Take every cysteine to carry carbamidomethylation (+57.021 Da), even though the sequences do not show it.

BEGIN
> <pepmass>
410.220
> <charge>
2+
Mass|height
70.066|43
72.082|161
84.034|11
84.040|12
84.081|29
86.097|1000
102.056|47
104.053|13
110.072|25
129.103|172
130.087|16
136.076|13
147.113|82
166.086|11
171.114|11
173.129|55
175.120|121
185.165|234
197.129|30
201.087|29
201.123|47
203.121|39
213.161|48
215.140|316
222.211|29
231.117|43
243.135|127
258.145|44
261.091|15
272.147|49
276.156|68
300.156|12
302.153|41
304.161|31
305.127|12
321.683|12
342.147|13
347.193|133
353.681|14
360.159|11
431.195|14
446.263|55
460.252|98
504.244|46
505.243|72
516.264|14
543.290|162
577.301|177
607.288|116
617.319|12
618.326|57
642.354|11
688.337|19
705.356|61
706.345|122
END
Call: LEMVAEK
ID confidence: 0.90
Monoisotopic mass: 818.4208 Da | Intensity explained: 66% | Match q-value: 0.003 | Taxon: Sordaria macrospora | Measured neutral mass: 818.425 Da | Stretches of unproven order: none
What each peak is: 72.082 (immonium V); 84.081 (immonium K-NH3); 86.097 (immonium L/I); 102.056 (immonium E); 104.053 (immonium M); 129.103 (y1-H2O+); 130.087 (y1-NH3+); 147.113 (y1+); 171.114 (internal-VA); 201.087 (internal-AE); 203.121 (internal-MV-CO); 215.140 (a2+); 231.117 (internal-MV); 243.135 (b2+); 258.145 (y2-H2O+); 261.091 (internal-EM); 276.156 (y2+); 300.156 (internal-VAE); 302.153 (internal-MVA); 342.147 (internal-EMV-H2O); 347.193 (y3+); 353.681 (y6++); 360.159 (internal-EMV); 431.195 (internal-EMVA); 446.263 (y4+); 577.301 (y5+); 688.337 (y6-H2O+); 706.345 (y6+)

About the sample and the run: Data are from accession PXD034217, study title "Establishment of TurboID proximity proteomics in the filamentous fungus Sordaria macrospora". organism=Sordaria macrospora. Mycelium ground in liquid nitrogen, lysed, SDS-denatured; biotinylated proteins enriched on Strep-Tactin Sepharose, short SDS-PAGE, in-gel trypsin digest, C18 StageTips; nanoLC C18 50 cm, Q Exactive HF, HCD, label-free quantification (MaxQuant). Recorded for this sample: material: mycelium; medium: Sordaria Westergaard's medium with 50 nM biotin and 40 mg/L arginine; time: 4 days growth; treatment: biotin boost 10 µM, 30 min; extract: biotin affinity purification (Strep-Tactin). Proteins were subjected to digestion with trypsin. Which instrument? Q Exactive HF. The peak lists were processed by MaxQuant, which moves fragments of known charge to their 1+ m/z.